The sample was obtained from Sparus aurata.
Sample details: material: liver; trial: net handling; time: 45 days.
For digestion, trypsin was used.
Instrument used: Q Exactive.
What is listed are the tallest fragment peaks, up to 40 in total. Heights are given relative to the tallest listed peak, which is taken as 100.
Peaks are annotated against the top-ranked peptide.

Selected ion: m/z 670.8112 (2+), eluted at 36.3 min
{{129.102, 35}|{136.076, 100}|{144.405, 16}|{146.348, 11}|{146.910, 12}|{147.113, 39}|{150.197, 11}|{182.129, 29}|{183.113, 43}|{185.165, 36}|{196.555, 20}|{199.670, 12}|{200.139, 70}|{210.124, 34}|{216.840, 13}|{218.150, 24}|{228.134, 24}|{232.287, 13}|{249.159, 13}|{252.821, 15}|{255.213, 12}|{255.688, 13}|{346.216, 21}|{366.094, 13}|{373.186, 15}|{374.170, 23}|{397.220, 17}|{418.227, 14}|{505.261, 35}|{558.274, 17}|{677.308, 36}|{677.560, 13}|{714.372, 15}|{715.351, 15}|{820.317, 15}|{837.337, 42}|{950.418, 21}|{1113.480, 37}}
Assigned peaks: 147.113 y1, 218.150 y2, 418.227 y4, 505.261 y5, 677.308 y7, 837.337 y8, 950.418 y9, 1113.480 y10, 228.134 b2, 129.102 y1-H2O, 820.317 y8-NH3, 210.124 b2-H2O, 373.186 b3-H2O, 374.170 b3-NH3, 200.139 a2, 136.076 imm. Y
Proposed peptide: QVYLC[Carbamidomethyl]GN[Deamidated]SAEAK - 0.98
Theoretical neutral mass: 1339.6078 Da; Matched intensity: 60%; Backbone bonds with an ion: 8 of 11; Neutral mass: 1339.608 Da